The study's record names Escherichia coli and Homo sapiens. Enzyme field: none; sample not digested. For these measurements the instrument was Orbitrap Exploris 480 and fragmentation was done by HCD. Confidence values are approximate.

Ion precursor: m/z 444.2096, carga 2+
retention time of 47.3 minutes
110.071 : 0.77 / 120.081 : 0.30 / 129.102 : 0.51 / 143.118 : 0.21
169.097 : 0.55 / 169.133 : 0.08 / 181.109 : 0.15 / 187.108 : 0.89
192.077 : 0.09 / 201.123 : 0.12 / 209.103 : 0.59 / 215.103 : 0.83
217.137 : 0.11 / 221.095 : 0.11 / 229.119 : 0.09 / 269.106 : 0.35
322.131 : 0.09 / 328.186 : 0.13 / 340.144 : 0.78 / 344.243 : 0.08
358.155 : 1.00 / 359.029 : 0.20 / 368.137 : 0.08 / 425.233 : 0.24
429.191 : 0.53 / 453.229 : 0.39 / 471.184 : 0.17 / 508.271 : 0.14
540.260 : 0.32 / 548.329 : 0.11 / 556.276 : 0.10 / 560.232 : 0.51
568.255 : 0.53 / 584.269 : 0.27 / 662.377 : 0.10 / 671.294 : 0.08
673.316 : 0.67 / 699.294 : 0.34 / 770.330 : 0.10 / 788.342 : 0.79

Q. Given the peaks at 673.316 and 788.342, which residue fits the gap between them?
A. The difference is 115.026, which corresponds to aspartate (D), residue mass 115.027.

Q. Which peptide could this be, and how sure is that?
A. VDLMAHMA
Probability correct: 99%

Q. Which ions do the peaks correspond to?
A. y(3) = 358.155, a(2) = 187.108, b(2) = 215.103, y(7) = 788.342, y(3)-H2O = 340.144, Imm-H = 110.071, y(6) = 673.316, AH internal = 209.103, y(4) = 429.191, y(5) = 560.232, LMAH internal = 453.229, HM internal = 269.106, MAHM internal = 471.184, AH-CO internal = 181.109, b(3) = 328.186, DL-CO internal = 201.123, y(2) = 221.095, y(7)-H2O = 770.330, DL internal = 229.119

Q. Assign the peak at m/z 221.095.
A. m/z 221.095: y(2), the last 2 residues (MA), charge 1+.

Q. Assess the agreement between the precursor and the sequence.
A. The error is +0.6 ppm, given a calculated m/z of 444.2093.